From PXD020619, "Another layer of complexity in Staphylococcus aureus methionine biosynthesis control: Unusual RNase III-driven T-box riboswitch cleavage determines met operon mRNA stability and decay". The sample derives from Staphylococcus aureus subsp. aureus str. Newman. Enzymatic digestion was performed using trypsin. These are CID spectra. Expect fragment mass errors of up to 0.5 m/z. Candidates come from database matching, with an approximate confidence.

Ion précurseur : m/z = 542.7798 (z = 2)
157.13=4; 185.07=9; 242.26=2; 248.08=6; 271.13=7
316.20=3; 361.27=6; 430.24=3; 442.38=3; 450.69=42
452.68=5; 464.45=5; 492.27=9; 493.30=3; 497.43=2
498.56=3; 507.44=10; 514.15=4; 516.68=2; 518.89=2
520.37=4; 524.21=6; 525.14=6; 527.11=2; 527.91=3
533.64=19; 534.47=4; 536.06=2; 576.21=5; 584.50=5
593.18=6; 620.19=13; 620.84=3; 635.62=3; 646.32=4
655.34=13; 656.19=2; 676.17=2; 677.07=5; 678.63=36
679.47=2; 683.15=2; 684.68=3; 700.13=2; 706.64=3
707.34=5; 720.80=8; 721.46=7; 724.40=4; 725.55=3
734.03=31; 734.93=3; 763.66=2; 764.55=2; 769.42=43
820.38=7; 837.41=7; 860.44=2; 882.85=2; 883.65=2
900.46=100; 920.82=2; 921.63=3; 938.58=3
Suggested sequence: ALMNYMITK (prob. 0.99)
Elemental formula: C48H81N11O13S2
Precursor error: -0.6 ppm
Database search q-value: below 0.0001
Protein's organism: Staphylococcus aureus
Residues whose order the peaks leave open: none
What each peak is:
| m/z | ion |
|---|---|
| 900.46 | y7 |
| 769.42 | y6 |
| 450.69 | y7^2+ |
| 533.64 | p-18^2+ |
| 655.34 | y5 |
| 507.44 | y8^2+ |
| 185.07 | b2 |
| 492.27 | y4 |
| 820.38 | b7-17 |
| 837.41 | b7 |
| 593.18 | b5 |
| 248.08 | y2 |
| 361.27 | y3 |
| 576.21 | b5-17 |
| 707.34 | b6-17 |
| 724.40 | b6 |
| 157.13 | a2 |
| 938.58 | b8 |
| 316.20 | b3 |
| 493.30 | y4 isotope |
| 430.24 | b4 |
| 656.19 | y5 isotope |